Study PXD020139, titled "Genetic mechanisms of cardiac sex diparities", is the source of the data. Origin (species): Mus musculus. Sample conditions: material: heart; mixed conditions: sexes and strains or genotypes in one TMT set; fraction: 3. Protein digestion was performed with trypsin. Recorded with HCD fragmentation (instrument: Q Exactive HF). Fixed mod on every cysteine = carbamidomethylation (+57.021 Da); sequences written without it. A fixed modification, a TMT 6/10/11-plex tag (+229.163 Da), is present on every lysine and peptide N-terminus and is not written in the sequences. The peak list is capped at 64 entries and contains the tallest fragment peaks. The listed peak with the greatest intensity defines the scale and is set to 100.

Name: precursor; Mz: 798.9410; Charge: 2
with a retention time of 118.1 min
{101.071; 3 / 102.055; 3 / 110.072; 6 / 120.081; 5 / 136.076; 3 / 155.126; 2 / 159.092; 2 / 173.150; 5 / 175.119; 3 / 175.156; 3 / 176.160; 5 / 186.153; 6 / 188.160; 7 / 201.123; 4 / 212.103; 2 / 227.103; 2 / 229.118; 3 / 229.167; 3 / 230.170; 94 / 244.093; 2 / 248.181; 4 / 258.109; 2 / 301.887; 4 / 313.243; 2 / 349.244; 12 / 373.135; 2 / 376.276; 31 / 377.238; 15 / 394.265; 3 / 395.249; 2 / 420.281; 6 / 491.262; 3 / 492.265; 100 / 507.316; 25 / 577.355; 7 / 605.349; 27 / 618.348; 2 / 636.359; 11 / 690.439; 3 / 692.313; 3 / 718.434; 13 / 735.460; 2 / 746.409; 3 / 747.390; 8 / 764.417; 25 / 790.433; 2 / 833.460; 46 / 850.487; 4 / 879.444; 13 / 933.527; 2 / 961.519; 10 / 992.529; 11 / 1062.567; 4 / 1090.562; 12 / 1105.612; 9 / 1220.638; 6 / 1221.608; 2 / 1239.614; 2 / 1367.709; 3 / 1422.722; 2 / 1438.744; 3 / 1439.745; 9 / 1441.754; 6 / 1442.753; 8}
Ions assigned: y1 +K = 376.276, y2 +M = 507.316, y3 +E = 636.359, y4 +Q = 764.417, y5 +D = 879.444, y6 +L = 992.529, y7 +I = 1105.612, y8 +D = 1220.638, b1 +F = 377.238, b2 +D = 492.265, b3 +I = 605.349, b4 +L = 718.434, b5 +D = 833.460, b6 +Q = 961.519, b7 +E = 1090.562, b8 +M = 1221.608, y3-H2O = 618.348, y4-H2O = 746.409, y4-NH3 = 747.390, a1 = 349.244, a3 = 577.355, a4 = 690.439, a6 = 933.527, a7 = 1062.567, parent-NH3^2+ = 790.433, internal DI-CO = 201.123, internal DI = 229.118, internal DQ = 244.093, internal QE = 258.109, internal DQE = 373.135, immonium Q = 101.071, immonium E = 102.055, immonium F = 120.081, cleaved tag = 230.170
Suggested sequence: FDILDQEMK, almost certain
Monoisotopic mass: 1595.8635 Da | Share of listed intensity explained: 82% | From protein: Spectrin beta chain, erythrocytic (Sptb, P15508) | Taxon: Mus musculus | Residues whose order the peaks leave open: none